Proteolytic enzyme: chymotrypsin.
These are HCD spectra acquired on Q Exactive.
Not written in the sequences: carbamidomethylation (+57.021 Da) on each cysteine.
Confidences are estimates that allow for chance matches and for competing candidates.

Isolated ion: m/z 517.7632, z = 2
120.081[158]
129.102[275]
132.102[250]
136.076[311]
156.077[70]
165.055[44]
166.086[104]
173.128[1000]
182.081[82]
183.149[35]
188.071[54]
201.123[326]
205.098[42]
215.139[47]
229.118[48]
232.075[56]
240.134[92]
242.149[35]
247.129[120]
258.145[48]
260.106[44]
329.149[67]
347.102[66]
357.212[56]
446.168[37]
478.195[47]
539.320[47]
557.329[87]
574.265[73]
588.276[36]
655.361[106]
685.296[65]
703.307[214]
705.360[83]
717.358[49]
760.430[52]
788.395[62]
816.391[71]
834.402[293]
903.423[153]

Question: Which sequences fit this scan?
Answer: SLEKVCADL
Estimated probability: 99%

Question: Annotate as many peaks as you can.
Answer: 132.10 is y1; 173.13 is a2; 201.12 is b2; 229.12 is y2-H2O; 232.08 is internal CA; 240.13 is internal EK-H2O; 247.13 is y2; 258.15 is internal EK; 260.11 is internal VC; 347.10 is internal CAD; 357.21 is internal EKV; 446.17 is internal VCAD; 478.20 is y4; 539.32 is b5-H2O; 557.33 is b5; 705.36 is y6; 717.36 is b6; 788.40 is b7; 816.39 is y7-H2O; 834.40 is y7; 903.42 is b8